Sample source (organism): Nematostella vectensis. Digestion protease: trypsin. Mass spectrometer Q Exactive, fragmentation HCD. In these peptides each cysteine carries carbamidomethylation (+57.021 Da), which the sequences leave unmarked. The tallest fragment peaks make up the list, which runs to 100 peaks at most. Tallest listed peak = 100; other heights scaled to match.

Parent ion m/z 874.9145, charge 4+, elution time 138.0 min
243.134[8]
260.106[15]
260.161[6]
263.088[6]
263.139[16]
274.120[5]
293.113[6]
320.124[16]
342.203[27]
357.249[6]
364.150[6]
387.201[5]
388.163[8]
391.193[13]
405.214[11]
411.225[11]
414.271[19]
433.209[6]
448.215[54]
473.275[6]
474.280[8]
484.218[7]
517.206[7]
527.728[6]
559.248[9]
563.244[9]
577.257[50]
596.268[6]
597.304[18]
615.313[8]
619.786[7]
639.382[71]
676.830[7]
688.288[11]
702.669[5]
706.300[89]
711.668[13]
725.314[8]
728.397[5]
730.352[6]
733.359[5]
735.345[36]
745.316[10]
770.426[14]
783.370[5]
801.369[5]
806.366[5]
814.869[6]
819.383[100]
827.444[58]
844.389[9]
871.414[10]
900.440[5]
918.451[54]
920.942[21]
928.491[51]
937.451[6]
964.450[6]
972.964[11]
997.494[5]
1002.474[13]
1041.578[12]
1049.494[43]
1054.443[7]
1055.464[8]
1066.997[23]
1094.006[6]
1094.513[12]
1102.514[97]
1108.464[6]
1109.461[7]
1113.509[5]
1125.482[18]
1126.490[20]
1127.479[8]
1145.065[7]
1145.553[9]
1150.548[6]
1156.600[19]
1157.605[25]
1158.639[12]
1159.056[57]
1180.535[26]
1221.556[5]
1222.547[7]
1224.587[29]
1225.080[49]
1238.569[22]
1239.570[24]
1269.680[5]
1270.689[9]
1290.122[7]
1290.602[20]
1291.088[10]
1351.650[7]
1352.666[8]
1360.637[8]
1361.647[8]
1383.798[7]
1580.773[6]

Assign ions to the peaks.
391.193 → y(3) +SER
448.215 → y(4) +G
577.257 → y(5) +E
706.300 → y(6) +E
819.383 → y(7) +L
918.451 → y(8) +V
1049.494 → y(9) +M
1180.535 → y(10) +M
260.106 → b(2) +CV
388.163 → b(3) +Q
517.206 → b(4) +E
745.316 → b(6) +LD
844.389 → b(7) +V
814.869 → b(13)²⁺
871.414 → b(14)²⁺ +L
920.942 → b(15)²⁺ +V
1002.474 → b(16)²⁺ +Y
1066.997 → b(17)²⁺ +E
711.668 → b(17)³⁺
1102.514 → b(18)²⁺ +A
735.345 → b(18)³⁺
1159.056 → b(19)²⁺ +I
1224.587 → b(20)²⁺ +M
559.248 → y(5)-H2O
688.288 → y(6)-H2O
801.369 → y(7)-H2O
900.440 → y(8)-H2O
1094.006 → b(18)-NH3²⁺
1150.548 → b(19)-NH3²⁺
243.134 → EL internal
263.088 → MM internal
263.139 → VY internal
293.113 → YE internal
342.203 → ELV internal
364.150 → YEA internal
1094.513 → b(18)-NH3²⁺ isotope
1225.080 → b(20)²⁺ isotope

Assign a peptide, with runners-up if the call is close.
#1 CVQELDVPHFHHELVYEAIMMVLEEGSER (very high, 99%)